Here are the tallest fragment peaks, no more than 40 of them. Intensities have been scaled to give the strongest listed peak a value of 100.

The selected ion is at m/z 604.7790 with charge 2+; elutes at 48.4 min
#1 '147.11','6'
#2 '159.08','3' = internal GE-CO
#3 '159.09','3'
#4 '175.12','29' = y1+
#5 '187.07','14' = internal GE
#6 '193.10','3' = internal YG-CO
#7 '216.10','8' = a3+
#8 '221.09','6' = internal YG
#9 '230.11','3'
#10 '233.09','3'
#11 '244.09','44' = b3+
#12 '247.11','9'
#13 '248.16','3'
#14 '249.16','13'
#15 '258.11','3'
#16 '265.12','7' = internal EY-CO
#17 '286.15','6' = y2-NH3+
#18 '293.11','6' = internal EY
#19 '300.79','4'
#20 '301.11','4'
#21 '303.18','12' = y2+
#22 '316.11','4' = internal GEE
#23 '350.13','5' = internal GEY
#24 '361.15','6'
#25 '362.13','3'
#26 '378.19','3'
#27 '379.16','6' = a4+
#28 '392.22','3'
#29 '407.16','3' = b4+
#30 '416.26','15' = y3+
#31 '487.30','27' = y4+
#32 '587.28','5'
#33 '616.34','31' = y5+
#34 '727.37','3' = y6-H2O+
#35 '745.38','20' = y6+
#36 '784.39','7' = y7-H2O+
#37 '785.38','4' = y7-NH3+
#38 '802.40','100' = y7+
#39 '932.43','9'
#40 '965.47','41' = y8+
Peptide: GGEYGEEALQR (near certain, 99%)
Calculated monoisotopic mass: 1207.5469 Da
Error: -2.9 ppm
Intensity explained: 84%
Bond coverage: 8 of 10
Precursor neutral mass: 1207.543 Da
Termini: one end was not made by the enzyme

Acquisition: The sample was taken from Rattus norvegicus. Conditions of this sample: strain: Sprague-Dawley; material: liver; treatment: disulfiram; dose: 100 mg/kg body weight; medium: standard diet; time: 12 weeks. Proteins were cut into peptides with trypsin. These are HCD spectra acquired on Q Exactive.